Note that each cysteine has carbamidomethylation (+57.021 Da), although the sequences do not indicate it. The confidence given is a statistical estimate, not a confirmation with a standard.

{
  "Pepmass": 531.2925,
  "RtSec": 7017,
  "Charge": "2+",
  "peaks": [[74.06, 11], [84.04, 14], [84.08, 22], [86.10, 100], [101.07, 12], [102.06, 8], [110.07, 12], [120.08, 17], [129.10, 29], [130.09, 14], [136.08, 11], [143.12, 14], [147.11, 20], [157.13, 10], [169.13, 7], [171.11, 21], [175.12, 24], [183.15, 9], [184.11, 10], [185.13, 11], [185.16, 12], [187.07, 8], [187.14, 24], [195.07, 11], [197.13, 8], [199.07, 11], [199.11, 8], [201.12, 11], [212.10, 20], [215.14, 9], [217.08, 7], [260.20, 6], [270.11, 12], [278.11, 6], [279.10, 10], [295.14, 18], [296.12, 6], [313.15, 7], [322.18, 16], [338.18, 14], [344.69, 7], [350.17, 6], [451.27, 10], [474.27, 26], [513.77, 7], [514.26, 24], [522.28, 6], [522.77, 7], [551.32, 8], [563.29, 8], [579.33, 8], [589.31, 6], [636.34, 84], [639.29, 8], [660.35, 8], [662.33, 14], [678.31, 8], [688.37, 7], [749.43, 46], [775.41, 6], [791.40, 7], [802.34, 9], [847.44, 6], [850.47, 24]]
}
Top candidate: NPTIGQIYR (90%)
PTMs: none
Molecular formula: C47H76N14O14
Precursor error: +3.7 ppm
Bonds covered: 8 of 8
Measured neutral mass: 1060.570 Da
Stretches of unproven order: none
Fragment matches: 175.12 [y1]; 338.18 [y2]; 451.27 [y3]; 579.33 [y4]; 636.34 [y5]; 749.43 [y6]; 850.47 [y7]; 474.27 [y8++]; 212.10 [b2]; 313.15 [b3]; 195.07 [b2-NH3]; 295.14 [b3-H2O]; 296.12 [b3-NH3]; 184.11 [a2]; 522.28 [precursor-H2O++]; 522.77 [precursor-NH3++]; 143.12 [internal-IG-CO]; 171.11 [internal-IG]; 187.14 [internal-TI-CO]; 197.13 [internal-TI-H2O]; 199.11 [internal-PT]; 215.14 [internal-TI]; 74.06 [immonium T]; 84.04 [immonium Q-NH3]; 86.10 [immonium L/I]; 101.07 [immonium Q]; 136.08 [immonium Y]

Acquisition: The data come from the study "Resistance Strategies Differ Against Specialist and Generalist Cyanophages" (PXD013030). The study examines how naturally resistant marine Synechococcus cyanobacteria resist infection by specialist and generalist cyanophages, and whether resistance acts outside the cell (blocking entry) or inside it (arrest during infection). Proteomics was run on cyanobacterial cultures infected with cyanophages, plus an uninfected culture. Sample details: organism: Synechococcus; treatment: cyanophage infection. The peptides result from digestion with trypsin. Setup: Q Exactive, HCD.